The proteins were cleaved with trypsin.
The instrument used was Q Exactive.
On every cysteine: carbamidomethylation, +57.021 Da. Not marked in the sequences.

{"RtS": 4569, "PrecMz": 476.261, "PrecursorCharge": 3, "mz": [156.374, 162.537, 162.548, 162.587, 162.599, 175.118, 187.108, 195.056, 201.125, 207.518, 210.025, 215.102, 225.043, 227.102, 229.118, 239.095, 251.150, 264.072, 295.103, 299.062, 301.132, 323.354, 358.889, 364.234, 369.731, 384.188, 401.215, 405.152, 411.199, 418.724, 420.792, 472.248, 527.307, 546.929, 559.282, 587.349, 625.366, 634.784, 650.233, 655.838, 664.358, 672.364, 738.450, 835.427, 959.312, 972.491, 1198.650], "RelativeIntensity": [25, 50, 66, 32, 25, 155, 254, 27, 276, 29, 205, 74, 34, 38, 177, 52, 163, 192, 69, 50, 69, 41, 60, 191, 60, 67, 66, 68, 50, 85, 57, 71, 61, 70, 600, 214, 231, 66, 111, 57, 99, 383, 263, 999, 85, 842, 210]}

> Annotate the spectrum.
y_1 at 175.12 | a_2 at 201.13 | int. PE at 227.10 | b_2 at 229.12 | int. LH at 251.15 | int. LLH at 364.23 | y_3-NH3 at 384.19 | y_3 at 401.22 | y_4 at 472.25 | y_5 at 559.28 | y_11-NH3²⁺ at 655.84 | y_11²⁺ at 664.36 | y_6 at 672.36 | y_7 at 835.43 | y_8 at 972.49 | y_10 at 1198.65

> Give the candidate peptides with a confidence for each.
1. VELLHYISAPER | 0.99